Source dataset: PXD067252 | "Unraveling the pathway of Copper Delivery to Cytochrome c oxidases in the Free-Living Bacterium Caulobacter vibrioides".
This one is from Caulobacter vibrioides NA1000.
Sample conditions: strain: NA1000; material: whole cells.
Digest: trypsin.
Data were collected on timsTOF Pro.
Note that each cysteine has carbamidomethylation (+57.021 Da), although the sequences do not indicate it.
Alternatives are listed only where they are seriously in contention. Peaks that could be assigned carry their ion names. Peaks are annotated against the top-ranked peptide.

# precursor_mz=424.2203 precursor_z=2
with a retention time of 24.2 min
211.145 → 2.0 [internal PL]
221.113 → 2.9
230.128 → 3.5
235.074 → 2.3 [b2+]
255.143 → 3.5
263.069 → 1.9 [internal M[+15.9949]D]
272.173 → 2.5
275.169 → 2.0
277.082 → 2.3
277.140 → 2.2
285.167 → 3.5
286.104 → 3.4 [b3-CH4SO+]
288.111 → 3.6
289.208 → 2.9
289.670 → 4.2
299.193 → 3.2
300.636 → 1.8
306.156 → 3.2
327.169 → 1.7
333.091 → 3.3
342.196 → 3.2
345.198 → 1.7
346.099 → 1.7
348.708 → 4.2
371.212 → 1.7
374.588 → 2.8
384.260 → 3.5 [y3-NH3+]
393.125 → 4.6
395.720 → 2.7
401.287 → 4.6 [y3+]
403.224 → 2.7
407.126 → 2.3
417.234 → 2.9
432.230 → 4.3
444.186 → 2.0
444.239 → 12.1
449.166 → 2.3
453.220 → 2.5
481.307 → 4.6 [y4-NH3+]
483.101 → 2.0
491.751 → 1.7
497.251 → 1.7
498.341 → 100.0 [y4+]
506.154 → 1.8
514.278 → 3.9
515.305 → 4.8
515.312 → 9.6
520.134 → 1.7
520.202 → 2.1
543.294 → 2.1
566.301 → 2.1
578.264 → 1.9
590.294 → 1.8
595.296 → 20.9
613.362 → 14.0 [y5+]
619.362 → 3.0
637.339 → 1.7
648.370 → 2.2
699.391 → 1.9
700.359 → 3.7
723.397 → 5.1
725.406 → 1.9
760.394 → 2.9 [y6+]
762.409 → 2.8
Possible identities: {"SM[+15.9949]DPLLR": 0.95}
PTMs: oxidation on M2; Molecular formula: C35H62N10O12S; Calculated monoisotopic mass: 846.4269 Da; Mass error: -1.1 ppm; Share of listed intensity explained: 44%; Backbone bonds with an ion: 4 of 6; Protein: Short chain dehydrogenase (CCNA_01728, A0A0H3C836)